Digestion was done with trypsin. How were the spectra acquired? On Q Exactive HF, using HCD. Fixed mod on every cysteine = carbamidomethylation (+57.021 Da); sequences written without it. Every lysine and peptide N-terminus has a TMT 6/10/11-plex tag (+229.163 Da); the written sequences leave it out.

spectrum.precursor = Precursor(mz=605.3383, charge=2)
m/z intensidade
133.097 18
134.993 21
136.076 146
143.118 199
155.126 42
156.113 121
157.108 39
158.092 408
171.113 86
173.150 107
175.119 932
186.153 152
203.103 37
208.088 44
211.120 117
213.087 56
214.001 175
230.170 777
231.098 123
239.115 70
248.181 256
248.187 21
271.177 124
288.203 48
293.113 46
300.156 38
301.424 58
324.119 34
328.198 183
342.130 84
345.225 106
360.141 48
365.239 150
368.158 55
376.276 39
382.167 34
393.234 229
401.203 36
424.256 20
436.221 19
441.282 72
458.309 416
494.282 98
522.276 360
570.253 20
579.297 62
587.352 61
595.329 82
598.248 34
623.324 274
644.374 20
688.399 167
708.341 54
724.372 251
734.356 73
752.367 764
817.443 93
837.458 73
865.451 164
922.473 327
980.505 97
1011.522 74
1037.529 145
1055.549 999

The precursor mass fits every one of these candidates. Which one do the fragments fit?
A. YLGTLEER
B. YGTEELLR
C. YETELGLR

C; YETELGLR.

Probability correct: 99%
Fragment assignments:
175.119 → y1
288.203 → y2
345.225 → y3
458.309 → y4
587.352 → y5
688.399 → y6
817.443 → y7
393.234 → b1
522.276 → b2
623.324 → b3
752.367 → b4
865.451 → b5
922.473 → b6
157.108 → y1-18
158.092 → y1-17
271.177 → y2-17
328.198 → y3-17
441.282 → y4-17
734.356 → b4-18
365.239 → a1
494.282 → a2
595.329 → a3
724.372 → a4
837.458 → a5
143.118 → internal-LG-28
171.113 → internal-LG
203.103 → internal-ET-28
213.087 → internal-ET-18
231.098 → internal-ET
300.156 → internal-ELG
342.130 → internal-ETE-18
360.141 → internal-ETE
401.203 → internal-TELG
136.076 → imm. Y
230.170 → whole tag